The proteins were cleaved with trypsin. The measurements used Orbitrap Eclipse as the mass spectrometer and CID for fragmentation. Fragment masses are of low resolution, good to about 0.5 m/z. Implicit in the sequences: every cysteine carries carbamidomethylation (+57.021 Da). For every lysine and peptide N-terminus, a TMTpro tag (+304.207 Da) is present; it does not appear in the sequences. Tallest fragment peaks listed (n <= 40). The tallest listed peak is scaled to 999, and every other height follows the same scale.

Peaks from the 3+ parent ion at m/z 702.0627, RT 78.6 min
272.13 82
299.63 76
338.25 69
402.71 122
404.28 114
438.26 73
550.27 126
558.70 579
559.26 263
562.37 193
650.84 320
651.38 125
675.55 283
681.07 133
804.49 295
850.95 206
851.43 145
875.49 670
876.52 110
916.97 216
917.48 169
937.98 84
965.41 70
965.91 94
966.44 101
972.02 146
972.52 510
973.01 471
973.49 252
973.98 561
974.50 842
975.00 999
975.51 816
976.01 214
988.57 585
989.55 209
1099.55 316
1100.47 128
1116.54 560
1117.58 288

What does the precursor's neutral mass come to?
Take the m/z, subtract 1.00728, multiply what remains by 3, and you get 2103.166 Da.

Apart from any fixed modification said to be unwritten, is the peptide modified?
Negative.

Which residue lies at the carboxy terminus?
Arginine, written R.

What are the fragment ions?
- 272.13: y2
- 299.63: y5²⁺
- 338.25: b4²⁺
- 402.71: b5²⁺
- 404.28: b1
- 438.26: b6²⁺
- 550.27: y9-NH3²⁺ or y9-H2O²⁺
- 558.70: y9²⁺
- 562.37: b3
- 650.84: y11²⁺
- 675.55: b4
- 804.49: b5
- 850.95: y15²⁺
- 875.49: b6
- 876.52: b6+i
- 916.97: b14²⁺
- 965.91: b15²⁺
- 988.57: b7
- 989.55: b7+i
- 1116.54: y9
- 1117.58: y9+i

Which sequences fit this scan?
1) VTGLEAIPYEELGRPR (firm, 99%)

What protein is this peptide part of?
CobN component of cobalt chelatase involved in B12 biosynthesis (KY5_6081c, A0A291QHA5), residues 952 to 967.

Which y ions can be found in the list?
y2, y5, y9, y11 and y15.

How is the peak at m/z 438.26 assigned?
At m/z 438.26 the ion is b6²⁺, which denotes the first 6 residues (VTGLEA), charge 2+.